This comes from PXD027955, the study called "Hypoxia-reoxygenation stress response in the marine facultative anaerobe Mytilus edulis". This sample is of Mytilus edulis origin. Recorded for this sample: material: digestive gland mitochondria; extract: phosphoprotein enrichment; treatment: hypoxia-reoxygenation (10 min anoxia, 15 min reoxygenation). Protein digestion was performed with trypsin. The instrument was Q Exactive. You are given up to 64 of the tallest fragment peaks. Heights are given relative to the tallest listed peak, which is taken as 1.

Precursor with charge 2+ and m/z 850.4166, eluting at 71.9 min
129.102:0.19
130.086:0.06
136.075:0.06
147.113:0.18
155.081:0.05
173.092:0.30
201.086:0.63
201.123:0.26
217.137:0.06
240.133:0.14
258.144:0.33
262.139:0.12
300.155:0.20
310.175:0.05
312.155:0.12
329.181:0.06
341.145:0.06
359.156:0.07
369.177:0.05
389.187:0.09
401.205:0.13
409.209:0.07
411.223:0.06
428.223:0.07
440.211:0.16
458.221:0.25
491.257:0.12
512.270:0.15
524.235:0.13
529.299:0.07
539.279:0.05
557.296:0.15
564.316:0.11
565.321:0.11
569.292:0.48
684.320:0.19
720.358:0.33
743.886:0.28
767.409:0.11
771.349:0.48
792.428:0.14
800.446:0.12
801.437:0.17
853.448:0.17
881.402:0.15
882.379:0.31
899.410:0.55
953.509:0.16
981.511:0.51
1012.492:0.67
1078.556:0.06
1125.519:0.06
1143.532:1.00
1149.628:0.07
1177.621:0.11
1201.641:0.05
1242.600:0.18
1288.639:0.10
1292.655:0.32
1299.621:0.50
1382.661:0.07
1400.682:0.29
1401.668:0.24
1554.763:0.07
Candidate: AEVTGVMIQSDGTTYK (very strong)
Modified residues: none | Molecular formula: C72H118N18O27S | Calculated mass: 1698.8135 Da | Share of listed intensity explained: 65% | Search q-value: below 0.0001 | Protein match: Apple domain-containing protein (MEDL_58046, A0A8S3UQX7) | Position in protein: 34-49 | Order taken from the database: A1-E2
Fragment matches:
1143.532 → y10
1012.492 → y9
201.086 → b2
899.410 → y8
1299.621 → y12
771.349 → y7
569.292 → y5
258.144 → internal-VTG
882.379 → y8-NH3
173.092 → a2
201.123 → internal-VT
458.221 → b5
300.155 → b3
684.320 → y6
129.102 → y1-H2O
1242.600 → y11
147.113 → y1
440.211 → b5-H2O
512.270 → y4
881.402 → y8-H2O
557.296 → b6
240.133 → internal-VTG-H2O
401.205 → b4
389.187 → internal-TGVM
529.299 → a6
1382.661 → y13-H2O
136.075 → imm. Y
411.223 → y3
130.086 → y1-NH3
329.181 → internal-IQS
1125.519 → y10-H2O
310.175 → y2
539.279 → b6-H2O